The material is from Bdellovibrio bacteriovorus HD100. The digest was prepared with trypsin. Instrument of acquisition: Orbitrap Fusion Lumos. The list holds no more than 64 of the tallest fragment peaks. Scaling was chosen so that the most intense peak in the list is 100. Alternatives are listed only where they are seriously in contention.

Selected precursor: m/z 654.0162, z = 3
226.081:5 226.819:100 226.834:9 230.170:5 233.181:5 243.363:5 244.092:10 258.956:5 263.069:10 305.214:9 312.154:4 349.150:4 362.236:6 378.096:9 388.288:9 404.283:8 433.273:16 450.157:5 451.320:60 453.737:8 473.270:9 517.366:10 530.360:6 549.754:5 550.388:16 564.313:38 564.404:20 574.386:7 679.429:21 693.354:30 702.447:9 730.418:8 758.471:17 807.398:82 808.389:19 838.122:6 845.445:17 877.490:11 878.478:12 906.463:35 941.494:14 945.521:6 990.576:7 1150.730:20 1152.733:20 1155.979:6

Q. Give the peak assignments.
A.
451.320 y(1) +K(+304.21)
564.404 y(2) +L
679.429 y(3) +D
941.494 y(5) +DM(+15.99)
362.236 b(1) +(+304.21)-G
433.273 b(2) +A
564.313 b(3) +M
693.354 b(4) +E
807.398 b(5) +N
906.463 b(6) +V
877.490 y(5)-CH4SO
990.576 y(6)-CH4SO
878.478 a(6)
226.081 internal-EN-H2O
244.092 internal-EN
263.069 internal-DM(+15.99)
378.096 internal-DM(+15.99)D
305.214 cleaved tag

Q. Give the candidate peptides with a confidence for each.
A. (+304.21)-GAMENVIDM(+15.99)DLK(+304.21) (prob. 0.99)

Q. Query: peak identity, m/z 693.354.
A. Peak at m/z 693.354, assigned b(4): the first 4 residues (GAME), charge 1+.

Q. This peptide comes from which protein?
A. Tail-specific protease (prc, Q6MP94), residues 281 to 292.